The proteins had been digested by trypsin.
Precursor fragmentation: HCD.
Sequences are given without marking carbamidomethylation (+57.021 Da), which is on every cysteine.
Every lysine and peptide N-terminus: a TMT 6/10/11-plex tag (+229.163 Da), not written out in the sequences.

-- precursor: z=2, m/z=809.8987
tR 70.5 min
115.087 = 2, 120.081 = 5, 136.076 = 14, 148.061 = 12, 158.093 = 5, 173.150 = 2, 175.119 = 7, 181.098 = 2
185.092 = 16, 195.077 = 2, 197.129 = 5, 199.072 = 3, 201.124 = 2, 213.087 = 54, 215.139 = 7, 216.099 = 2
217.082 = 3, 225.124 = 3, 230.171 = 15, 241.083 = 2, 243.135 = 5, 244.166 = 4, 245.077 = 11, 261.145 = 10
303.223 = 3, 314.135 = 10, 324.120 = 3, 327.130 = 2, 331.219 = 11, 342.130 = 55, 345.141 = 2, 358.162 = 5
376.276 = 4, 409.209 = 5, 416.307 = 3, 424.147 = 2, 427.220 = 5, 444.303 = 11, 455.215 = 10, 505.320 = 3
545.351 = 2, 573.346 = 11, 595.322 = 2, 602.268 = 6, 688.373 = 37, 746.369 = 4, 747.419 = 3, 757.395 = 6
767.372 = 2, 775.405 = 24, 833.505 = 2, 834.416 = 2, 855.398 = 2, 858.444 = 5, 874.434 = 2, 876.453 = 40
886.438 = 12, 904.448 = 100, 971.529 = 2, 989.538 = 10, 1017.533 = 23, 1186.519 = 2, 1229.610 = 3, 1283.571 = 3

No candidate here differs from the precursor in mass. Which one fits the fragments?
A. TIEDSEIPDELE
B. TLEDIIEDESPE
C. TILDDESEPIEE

Candidate A. Matched ions (b and y): 11 for A, 5 for B and 4 for C.

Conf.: 99%
What each peak is: y1 at 148.06 | int PD-28 at 185.09 | int SE-18 at 199.07 | int PD at 213.09 | int SE at 217.08 | tag ion at 230.17 | y2-18 at 243.14 | int ED at 245.08 | y2 at 261.15 | a1 at 303.22 | int PDE-18 at 324.12 | b1 at 331.22 | int PDE at 342.13 | int IED at 358.16 | a2 at 416.31 | int SEIP at 427.22 | b2 at 444.30 | int EIPD at 455.22 | a3 at 545.35 | b3 at 573.35 | y5 at 602.27 | b4 at 688.37 | b5-18 at 757.40 | b5 at 775.41 | a6 at 876.45 | b6-18 at 886.44 | b6 at 904.45 | a7 at 989.54 | b7 at 1017.53 | b9 at 1229.61